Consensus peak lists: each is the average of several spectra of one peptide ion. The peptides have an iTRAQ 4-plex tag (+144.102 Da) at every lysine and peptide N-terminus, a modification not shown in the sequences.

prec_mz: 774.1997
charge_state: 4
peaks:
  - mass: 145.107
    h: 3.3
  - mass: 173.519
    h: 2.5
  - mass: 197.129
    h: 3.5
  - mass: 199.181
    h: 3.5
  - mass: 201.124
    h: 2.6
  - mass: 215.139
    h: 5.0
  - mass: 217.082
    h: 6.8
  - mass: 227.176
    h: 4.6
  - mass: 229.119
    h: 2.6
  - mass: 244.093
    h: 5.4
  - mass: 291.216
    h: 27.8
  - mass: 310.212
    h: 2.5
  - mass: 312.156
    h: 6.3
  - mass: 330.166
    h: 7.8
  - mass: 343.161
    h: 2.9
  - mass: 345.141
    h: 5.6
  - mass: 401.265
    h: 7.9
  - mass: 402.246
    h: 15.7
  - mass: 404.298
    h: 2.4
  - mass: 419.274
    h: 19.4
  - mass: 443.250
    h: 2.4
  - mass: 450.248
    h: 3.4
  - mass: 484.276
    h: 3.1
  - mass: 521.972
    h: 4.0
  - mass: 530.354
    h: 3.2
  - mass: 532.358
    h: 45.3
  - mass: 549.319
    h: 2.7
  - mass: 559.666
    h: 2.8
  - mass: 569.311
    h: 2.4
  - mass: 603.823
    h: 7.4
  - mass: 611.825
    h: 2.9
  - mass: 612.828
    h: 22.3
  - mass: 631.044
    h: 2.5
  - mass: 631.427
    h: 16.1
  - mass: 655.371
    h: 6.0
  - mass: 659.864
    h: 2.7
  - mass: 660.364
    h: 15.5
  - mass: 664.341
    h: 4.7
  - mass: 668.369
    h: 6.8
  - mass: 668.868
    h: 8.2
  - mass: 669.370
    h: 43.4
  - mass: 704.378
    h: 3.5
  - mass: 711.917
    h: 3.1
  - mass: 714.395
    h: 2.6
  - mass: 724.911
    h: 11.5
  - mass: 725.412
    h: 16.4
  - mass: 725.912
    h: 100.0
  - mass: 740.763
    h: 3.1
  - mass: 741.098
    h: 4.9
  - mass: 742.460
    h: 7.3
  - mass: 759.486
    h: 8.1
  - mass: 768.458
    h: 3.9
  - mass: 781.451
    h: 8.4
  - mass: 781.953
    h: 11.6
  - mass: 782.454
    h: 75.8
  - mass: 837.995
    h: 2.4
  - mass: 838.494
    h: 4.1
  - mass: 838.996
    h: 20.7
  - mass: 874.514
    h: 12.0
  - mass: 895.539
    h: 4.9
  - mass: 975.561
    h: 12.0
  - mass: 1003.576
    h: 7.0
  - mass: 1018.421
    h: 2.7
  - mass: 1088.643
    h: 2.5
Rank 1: YAAVDKNSSILLILTDLTDQVIQK
Chance of being right: 0.99
Close rivals: nothing close
PTMs: only the fixed ones
Explained intensity: 81%
Cleavages seen: 18 of 23
Order taken from the database: Y1-A3, K6-S8, T15-D16
Peak labels:
| m/z | ion |
|---|---|
| 291.216 | y1 |
| 419.274 | y2 |
| 532.358 | y3 |
| 631.427 | y4 |
| 759.486 | y5 |
| 874.514 | y6 |
| 975.561 | y7 |
| 1088.643 | y8 |
| 450.248 | b3 |
| 549.319 | b4 |
| 664.341 | b5 |
| 569.311 | b8(2+) |
| 612.828 | b9(2+) |
| 669.370 | b10(2+) |
| 725.912 | b11(2+) |
| 782.454 | b12(2+) |
| 838.996 | b13(2+) |
| 895.539 | b14(2+) |
| 1003.576 | b16(2+) |
| 401.265 | y2-18 |
| 402.246 | y2-17 |
| 742.460 | y5-17 |
| 603.823 | b9-18(2+) |
| 660.364 | b10-18(2+) |
| 197.129 | int LT-18 |
| 199.181 | int IL-28 |
| 201.124 | int SI |
| 215.139 | int LT |
| 217.082 | int TD |
| 227.176 | int IL |
| 229.119 | int DL |
| 244.093 | int DQ |
| 312.156 | int LTD-18 |
| 330.166 | int LTD |
| 343.161 | int DQV |
| 345.141 | int TDQ |
| 443.250 | int ILTD |
| 145.107 | cleaved tag |

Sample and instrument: This one is from Plasmodium falciparum. Method used for fragmentation: HCD.